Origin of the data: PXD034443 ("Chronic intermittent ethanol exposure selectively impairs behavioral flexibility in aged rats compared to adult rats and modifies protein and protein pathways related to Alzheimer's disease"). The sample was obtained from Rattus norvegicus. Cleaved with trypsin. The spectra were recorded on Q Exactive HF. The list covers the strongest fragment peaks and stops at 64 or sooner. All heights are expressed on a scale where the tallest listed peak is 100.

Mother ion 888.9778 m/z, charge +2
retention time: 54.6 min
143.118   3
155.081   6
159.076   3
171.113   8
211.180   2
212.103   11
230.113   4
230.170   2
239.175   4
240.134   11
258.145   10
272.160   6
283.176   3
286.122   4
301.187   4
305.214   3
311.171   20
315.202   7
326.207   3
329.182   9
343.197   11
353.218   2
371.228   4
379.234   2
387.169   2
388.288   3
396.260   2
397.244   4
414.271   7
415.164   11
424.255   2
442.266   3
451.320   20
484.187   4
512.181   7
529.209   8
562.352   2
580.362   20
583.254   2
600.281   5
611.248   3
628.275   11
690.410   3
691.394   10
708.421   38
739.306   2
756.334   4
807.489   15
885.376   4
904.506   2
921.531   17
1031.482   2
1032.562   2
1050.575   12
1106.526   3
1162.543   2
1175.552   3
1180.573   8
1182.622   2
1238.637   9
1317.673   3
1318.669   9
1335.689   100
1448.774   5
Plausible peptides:
1. VASALPGMENVQEK[+304.2071] 99%
Modified residues: a TMTpro tag on K14 | Calculated monoisotopic mass: 1775.9412 Da | Precursor error: -0.1 ppm | Cleavages seen: 11 of 13 | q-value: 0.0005 | Protein match: Ras-related protein Rab-6B (Rab6b, A0A0G2JT78) | Protein positions: 170-183 | Organism: Rattus norvegicus | Stretches of unproven order: V1-A2, G7-M8
Peaks accounted for: 143.12 a2 | 155.08 int PG | 159.08 int AS | 171.11 b2 | 212.10 int ASA-H2O | 230.11 int ASA | 240.13 b3-H2O | 258.15 b3 | 272.16 int SAL | 286.12 int PGM | 301.19 a4 | 305.21 cleaved tag | 311.17 b4-H2O | 329.18 b4 | 343.20 int ASAL | 414.27 a5 | 415.16 int PGME | 424.26 b5-H2O | 442.27 b5 | 451.32 y1 | 529.21 int PGMEN | 562.35 y2-H2O | 580.36 y2 | 628.28 int PGMENV | 690.41 y3-H2O | 691.39 y3-NH3 | 708.42 y3 | 807.49 y4 | 904.51 y5-NH3 | 921.53 y5 | 1032.56 y6-H2O | 1050.58 y6 | 1180.57 b12-NH3 | 1238.64 y8 | 1317.67 y9-H2O | 1318.67 y9-NH3 | 1335.69 y9 | 1448.77 y10